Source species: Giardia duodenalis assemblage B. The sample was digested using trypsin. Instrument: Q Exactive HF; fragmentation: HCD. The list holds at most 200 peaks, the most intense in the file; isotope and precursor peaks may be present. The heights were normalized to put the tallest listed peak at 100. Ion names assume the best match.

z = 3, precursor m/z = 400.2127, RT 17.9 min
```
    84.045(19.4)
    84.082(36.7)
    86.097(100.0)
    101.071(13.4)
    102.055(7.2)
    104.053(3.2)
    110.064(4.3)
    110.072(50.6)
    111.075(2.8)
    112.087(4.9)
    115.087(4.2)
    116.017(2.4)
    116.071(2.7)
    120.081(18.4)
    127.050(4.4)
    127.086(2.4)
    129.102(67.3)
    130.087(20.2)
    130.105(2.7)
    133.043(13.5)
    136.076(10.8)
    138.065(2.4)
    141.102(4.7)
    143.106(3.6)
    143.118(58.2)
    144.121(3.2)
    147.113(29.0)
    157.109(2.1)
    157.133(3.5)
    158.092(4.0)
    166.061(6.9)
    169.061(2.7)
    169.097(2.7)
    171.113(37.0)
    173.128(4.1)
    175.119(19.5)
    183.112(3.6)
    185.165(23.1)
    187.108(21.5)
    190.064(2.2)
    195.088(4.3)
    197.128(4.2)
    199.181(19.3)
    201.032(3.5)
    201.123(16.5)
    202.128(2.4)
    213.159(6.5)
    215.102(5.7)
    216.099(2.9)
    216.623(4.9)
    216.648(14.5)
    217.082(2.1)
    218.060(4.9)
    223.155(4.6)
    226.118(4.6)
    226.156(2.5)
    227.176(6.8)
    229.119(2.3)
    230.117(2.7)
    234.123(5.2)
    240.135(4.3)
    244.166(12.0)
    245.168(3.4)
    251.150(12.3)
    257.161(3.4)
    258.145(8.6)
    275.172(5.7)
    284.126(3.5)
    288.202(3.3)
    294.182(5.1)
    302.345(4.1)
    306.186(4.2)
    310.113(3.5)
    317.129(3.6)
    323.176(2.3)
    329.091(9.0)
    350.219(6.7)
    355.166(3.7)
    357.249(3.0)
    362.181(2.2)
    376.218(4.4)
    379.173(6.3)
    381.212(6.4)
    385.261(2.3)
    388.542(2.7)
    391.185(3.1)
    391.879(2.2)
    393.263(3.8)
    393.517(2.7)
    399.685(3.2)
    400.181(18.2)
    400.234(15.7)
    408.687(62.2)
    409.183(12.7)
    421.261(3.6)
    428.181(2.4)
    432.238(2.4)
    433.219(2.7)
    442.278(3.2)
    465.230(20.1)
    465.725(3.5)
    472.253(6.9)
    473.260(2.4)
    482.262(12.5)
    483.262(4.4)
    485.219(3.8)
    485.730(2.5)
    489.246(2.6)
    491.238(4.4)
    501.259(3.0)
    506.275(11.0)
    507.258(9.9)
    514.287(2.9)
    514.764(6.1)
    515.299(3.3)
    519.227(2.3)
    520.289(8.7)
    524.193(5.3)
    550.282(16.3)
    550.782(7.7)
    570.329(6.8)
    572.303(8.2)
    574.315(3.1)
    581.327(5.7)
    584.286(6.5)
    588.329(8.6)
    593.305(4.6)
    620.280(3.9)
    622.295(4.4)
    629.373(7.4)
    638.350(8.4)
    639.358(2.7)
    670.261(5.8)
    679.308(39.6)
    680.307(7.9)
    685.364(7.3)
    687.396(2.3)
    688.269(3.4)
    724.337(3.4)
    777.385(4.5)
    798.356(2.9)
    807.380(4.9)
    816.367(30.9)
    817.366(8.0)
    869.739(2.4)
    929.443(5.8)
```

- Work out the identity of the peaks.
  147.113	y1
275.172	y2
376.218	y3
507.258	y4
679.308	y6
816.367	y7
408.687	y7^2
929.443	y8
465.230	y8^2
514.764	y9^2
550.282	y10^2
171.113	b2
129.102	y1-H2O
130.087	y1-NH3
257.161	y2-H2O
258.145	y2-NH3
489.246	y4-H2O
798.356	y7-H2O
143.118	a2
185.165	int(VI-CO)
195.088	int(HG)
213.159	int(VI)
223.155	int(IH-CO)
251.150	int(IH)
310.113	int(HGD)
350.219	int(VIH)
84.045	imm(Q-NH3)
84.082	imm(K-NH3)
86.097	imm(L/I)
101.071	imm(Q)
104.053	imm(M)
110.072	imm(H)
111.075	imm(H) iso1
130.105	y1-H2O iso1
144.121	a2 iso1
550.782	y10^2 iso1
680.307	y6 iso1
817.366	y7 iso1

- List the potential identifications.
  VAVIHGDMTQK
Confidence in the match: 99%
Close rivals: nothing close

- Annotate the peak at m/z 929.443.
  Ion y8 is the peak at m/z 929.443: the last 8 residues (IHGDMTQK), charge 1+.